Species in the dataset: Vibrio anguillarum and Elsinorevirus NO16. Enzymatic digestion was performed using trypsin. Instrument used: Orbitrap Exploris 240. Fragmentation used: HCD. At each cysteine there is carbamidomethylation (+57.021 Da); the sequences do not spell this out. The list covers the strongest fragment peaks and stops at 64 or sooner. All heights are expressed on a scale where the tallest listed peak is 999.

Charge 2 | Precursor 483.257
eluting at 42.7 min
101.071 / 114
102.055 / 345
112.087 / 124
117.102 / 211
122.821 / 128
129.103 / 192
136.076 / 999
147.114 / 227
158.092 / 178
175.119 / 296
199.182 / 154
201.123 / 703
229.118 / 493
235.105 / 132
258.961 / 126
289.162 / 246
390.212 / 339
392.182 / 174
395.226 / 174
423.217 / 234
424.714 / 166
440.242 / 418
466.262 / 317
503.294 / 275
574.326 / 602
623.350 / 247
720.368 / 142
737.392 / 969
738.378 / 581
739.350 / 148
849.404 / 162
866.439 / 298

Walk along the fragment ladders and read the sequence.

With m/z 483.257 and charge 2+, the precursor has a neutral mass of 964.499 Da.

y fragments, read from the C-terminus, starting with one water and one proton (19.018):
y1 175.119: +156.101 = R
y 289.162: +114.043 = a gap consistent with N, or G + G
y 390.212: +101.050 = T
y 503.294: +113.082 = L/I
y 574.326: +71.032 = A
y 737.392: +163.066 = Y
y 866.439: +129.047 = E
Between the last y ion and the whole peptide (MH+): 99.07 = V

From the N-terminus, the b series, with one proton (1.007) as its origin:
b2 229.118: +228.111 = a gap that fits D + L/I, or E + V, or M + P (order open)
b3 392.182: +163.064 = Y

What the steps support is VEYALT[gap 114.043]R; they leave the rest open. Read L as L or I.

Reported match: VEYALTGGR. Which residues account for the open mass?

114.043 Da is GG, whose residues add up to 114.043.
Its calculated mass is 964.498 Da, and the precursor gives 964.499.

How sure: secure
Annotated peaks:
E immonium 102.055
R-NH3 immonium 112.087
Y immonium 136.076
y1-NH3 158.092
y1 175.119
a2 201.123
b2 229.118
y3 289.162
y4 390.212
b3 392.182
y8-H2O++ 424.714
y5 503.294
y6 574.326
y7-NH3 720.368
y7 737.392
y8-NH3 849.404
y8 866.439